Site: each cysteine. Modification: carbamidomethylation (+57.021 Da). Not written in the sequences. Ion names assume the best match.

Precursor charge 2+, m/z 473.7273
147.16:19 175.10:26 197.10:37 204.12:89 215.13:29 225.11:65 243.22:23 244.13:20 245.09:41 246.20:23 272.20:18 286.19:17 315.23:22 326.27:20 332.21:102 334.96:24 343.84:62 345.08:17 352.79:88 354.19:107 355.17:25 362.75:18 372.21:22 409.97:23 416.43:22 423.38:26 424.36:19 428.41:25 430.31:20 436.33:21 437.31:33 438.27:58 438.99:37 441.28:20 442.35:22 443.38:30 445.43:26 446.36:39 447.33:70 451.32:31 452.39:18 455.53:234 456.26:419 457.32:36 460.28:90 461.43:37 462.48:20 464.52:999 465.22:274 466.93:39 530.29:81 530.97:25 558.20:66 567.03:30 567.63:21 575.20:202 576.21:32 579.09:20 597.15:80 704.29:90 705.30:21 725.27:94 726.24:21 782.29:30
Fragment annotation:
147.16	y1+ +K
204.12	y2+ +G
332.21	y3+ +Q
460.28	y4+ +Q
575.20	y5+ +D
704.29	y6+ +E
352.79	y6++
243.22	b2+ +EL
372.21	b3+ +E
315.23	y3-NH3+
558.20	y5-NH3+
225.11	b2-H2O+
354.19	b3-H2O+
597.15	b5-H2O+
725.27	b6-H2O+
782.29	b7-H2O+
215.13	a2+
464.52	prec-H2O++
461.43	y4+ isotope
576.21	y5+ isotope
705.30	y6+ isotope
Proposed peptides:
  ELEDQQGK: 0.99
Modifications: none | Chemical formula: C38H63N11O17 | Intensity explained: 52% | Cleavages seen: 6 of 7 | Precursor neutral mass: 945.440 Da | Order not fixed by the main ion series: E1-L2

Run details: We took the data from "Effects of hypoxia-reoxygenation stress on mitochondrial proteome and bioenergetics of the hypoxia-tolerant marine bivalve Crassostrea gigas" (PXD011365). Origin (species): Magallana gigas. Digestion was done with trypsin. Fragment masses are of low resolution, good to about 0.5 m/z.